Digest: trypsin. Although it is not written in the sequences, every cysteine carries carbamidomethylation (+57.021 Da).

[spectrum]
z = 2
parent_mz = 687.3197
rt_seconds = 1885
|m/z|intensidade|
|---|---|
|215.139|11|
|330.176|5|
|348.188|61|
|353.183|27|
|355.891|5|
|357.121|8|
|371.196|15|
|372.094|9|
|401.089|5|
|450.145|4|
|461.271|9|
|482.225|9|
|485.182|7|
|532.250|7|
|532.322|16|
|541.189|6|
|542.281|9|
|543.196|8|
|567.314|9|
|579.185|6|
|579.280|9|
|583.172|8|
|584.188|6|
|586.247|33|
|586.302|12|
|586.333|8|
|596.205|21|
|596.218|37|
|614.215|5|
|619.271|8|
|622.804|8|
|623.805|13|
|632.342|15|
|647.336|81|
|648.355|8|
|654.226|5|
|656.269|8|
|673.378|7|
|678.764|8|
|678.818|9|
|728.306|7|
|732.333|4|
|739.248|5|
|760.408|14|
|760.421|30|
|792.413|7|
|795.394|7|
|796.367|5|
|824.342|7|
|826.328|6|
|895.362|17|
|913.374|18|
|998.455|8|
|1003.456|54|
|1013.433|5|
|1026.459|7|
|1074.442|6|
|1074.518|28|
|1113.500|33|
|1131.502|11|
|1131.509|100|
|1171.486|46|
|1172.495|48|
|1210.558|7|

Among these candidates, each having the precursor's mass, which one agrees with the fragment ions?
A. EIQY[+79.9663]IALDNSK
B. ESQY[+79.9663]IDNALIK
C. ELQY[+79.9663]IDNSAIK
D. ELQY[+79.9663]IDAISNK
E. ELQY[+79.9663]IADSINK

Choose D, ELQY[+79.9663]IDAISNK.

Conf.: 0.99
Annotated peaks: 1131.509 is y9, 647.336 is y6, 348.188 is y3, 1003.456 is y8, 1113.500 is b9, 760.421 is y7, 353.183 is b3-H2O, 596.205 is b4-H2O, 913.374 is b7, 895.362 is b7-H2O, 371.196 is b3, 215.139 is a2, 372.094 is int(QY[+79.9663]), 678.818 is precursor-NH3++, 461.271 is y4, 622.804 is y10++, 998.455 is a8, 357.121 is int(Y[+79.9663]I), 1026.459 is b8, 485.182 is int(LQY[+79.9663]), 330.176 is y3-H2O, 614.215 is b4